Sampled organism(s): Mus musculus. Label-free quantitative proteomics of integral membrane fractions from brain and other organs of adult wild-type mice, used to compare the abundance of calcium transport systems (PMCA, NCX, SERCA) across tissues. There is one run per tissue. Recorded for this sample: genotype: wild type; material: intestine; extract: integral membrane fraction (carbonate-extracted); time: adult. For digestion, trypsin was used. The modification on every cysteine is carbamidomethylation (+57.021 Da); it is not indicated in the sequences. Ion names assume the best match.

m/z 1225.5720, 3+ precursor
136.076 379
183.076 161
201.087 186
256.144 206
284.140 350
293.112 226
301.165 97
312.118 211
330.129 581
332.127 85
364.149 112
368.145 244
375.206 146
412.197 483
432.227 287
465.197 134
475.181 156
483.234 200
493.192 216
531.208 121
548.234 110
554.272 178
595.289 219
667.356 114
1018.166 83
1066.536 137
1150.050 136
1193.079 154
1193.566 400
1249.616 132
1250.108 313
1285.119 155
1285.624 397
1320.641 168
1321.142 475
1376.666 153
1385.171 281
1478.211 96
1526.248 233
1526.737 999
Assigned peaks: [(136.076, "Y immonium"), (183.076, "b2-H2O"), (201.087, "b2"), (256.144, "int PW-CO"), (284.140, "int PW"), (293.112, "int EY"), (312.118, "b3-H2O"), (330.129, "b3"), (364.149, "int AEY"), (375.206, "y3"), (412.197, "int PWQ"), (432.227, "y4"), (465.197, "a4"), (475.181, "b4-H2O"), (483.234, "int PWQA"), (493.192, "b4"), (554.272, "int PWQAA"), (595.289, "y5"), (667.356, "int PWQAAL"), (1066.536, "y9"), (1193.079, "y20²⁺"), (1249.616, "y21²⁺"), (1250.108, "y21²⁺ iso1"), (1285.119, "y22²⁺"), (1285.624, "y22²⁺ iso1"), (1320.641, "y23²⁺"), (1321.142, "y23²⁺ iso1"), (1526.248, "y26²⁺")]
Assignment: EAEYMPWQAALSSLNYFTLMFDRSEVYGPMK (prob. 90%)
Mods: none; Formula: C168H244N38O49S3; Calculated mass: 3673.6931 Da; Precursor error: +0.3 ppm; Intensity explained: 71%; Neutral mass: 3673.694 Da; Residues whose order the peaks leave open: E1-A2, P6-Q8, S12-D22, R23-V26, P29-K31